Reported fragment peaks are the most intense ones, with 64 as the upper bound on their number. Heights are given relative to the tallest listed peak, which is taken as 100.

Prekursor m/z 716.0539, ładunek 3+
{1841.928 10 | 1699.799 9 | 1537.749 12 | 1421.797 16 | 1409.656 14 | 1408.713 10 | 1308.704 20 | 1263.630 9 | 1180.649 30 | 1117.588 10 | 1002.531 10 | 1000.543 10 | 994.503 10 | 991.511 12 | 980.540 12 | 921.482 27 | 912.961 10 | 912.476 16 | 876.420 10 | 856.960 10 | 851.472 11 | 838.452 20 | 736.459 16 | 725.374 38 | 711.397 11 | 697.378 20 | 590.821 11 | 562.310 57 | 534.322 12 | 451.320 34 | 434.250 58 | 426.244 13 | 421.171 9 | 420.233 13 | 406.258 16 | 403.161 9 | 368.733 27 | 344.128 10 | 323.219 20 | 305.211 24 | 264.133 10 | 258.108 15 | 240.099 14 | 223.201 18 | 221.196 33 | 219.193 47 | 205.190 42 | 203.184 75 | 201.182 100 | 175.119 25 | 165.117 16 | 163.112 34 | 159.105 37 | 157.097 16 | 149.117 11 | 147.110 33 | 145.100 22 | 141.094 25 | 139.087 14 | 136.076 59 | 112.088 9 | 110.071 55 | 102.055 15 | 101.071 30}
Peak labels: 101.071 [immonium Q] | 102.055 [immonium E] | 112.088 [immonium R-NH3] | 136.076 [immonium Y] | 305.211 [whole tag] | 368.733 [y3++] | 406.258 [a1] | 426.244 [y4++] | 434.250 [b1] | 451.320 [y1] | 534.322 [a2] | 562.310 [b2] | 590.821 [y7++] | 697.378 [a3] | 711.397 [y9++] | 725.374 [b3] | 736.459 [y3] | 838.452 [b4] | 851.472 [y4] | 856.960 [y11++] | 980.540 [y5] | 1180.649 [y7] | 1308.704 [y8] | 1421.797 [y9]
Peptide call: (itraq8)-EQYLQSIEDREK(itraq8) - 99%
Error: -6.0 ppm
Measured neutral mass: 2145.140 Da
Residues the ladder does not order: S6-I7, R10-E11

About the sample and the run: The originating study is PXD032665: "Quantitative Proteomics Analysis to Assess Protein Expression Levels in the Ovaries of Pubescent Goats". Sample from Capra hircus. Sample details: strain: Anhui white goat; material: ovary; itraq mix: prepubertal and pubertal ovaries. Digested with trypsin. Data acquired on Q Exactive HF.